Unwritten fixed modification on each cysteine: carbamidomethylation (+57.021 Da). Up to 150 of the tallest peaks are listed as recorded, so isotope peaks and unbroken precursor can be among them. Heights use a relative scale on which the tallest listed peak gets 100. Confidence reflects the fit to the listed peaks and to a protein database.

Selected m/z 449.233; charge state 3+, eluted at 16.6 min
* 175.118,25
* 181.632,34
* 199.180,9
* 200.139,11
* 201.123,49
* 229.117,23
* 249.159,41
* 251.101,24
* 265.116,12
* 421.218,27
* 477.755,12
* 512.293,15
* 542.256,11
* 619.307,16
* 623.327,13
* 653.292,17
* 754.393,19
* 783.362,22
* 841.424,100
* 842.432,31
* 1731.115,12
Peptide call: VEYISNQSHLR
Match confidence: confident, 99%
Mods: none
Monoisotopic mass: 1344.6786 Da
Protein: Carboxypeptidase S (CPS1, P27614)
Location: 376-386
Measured neutral mass: 1344.677 Da
Residues whose order the peaks leave open: V1-E2, N6-Q7, S8-L10
Explained peaks:
y(1): 175.118
a(2): 201.123
b(2): 229.117
y(7)²⁺: 421.218
y(8)²⁺: 477.755
y(4): 512.293
y(5)-NH3: 623.327
y(6): 754.393
y(7): 841.424
y(7) isotope: 842.432

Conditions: The specimen is from Saccharomyces cerevisiae. Recorded for this sample: strain: BY4741; material: isolated vacuoles; genotype: wild type; time: stationary phase. Peptides were generated by digestion with trypsin. Precursors were fragmented using HCD; instrument: Orbitrap Eclipse.